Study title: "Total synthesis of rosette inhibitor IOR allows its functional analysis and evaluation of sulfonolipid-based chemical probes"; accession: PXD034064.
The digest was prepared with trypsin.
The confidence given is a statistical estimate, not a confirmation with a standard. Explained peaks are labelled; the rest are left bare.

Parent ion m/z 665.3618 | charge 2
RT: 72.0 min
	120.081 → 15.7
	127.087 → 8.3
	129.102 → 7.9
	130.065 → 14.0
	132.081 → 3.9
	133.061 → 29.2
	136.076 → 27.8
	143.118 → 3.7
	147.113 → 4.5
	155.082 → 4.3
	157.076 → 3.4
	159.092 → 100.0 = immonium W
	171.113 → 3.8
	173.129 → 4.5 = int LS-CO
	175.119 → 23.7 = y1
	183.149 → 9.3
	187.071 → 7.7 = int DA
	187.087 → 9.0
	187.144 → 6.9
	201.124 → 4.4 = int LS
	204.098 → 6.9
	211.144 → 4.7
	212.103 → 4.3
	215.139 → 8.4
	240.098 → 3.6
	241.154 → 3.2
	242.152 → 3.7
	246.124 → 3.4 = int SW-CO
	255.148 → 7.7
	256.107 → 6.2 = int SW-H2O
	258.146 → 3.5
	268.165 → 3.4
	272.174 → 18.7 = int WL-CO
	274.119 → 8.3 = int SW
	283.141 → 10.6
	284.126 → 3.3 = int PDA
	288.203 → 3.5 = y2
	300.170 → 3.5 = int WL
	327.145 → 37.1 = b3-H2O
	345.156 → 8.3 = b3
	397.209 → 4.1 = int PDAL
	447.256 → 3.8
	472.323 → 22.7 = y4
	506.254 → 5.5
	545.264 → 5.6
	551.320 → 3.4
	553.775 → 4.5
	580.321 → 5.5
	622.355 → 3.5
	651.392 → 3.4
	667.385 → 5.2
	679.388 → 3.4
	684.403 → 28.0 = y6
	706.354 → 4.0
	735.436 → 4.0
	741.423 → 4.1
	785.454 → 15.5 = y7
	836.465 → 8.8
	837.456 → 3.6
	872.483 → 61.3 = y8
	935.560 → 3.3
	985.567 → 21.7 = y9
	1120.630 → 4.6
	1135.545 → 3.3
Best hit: ASWLSTPDALIR, probability 99%
Modified residues: none; Error: +0.1 ppm; Share of listed intensity explained: 57%; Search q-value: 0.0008; Protein match: L-fucose kinase (PTSG_11727, F2U0A4); Precursor neutral mass: 1328.709 Da; Residues the ladder does not order: A1-W3, P7-D8, A9-L10